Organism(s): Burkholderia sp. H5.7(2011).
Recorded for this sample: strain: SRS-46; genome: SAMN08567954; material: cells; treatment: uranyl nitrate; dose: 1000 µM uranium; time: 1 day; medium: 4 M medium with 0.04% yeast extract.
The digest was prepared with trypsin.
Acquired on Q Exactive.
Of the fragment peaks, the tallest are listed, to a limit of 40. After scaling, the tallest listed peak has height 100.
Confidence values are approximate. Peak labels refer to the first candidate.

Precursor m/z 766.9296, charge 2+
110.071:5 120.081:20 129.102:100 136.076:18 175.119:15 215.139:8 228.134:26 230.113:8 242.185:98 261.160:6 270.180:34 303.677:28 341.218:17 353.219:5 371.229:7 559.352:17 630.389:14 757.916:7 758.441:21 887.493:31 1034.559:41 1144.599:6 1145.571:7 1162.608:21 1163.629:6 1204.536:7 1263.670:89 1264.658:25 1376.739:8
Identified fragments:
ion	m/z
Imm-F	120.081
a1	129.102
y1	175.119
int LT	215.139
int TQ	230.113
a2	242.185
b2	270.180
b3-H2O	353.219
b3	371.229
y5	559.352
y6	630.389
precursor-H2O++	757.916
y7	758.441
y8	887.493
y9	1034.559
b10	1144.599
y10	1162.608
y11	1263.670
y12	1376.739
Sequence: [+57.0215]-VLTQFEQAGLLTR 0.75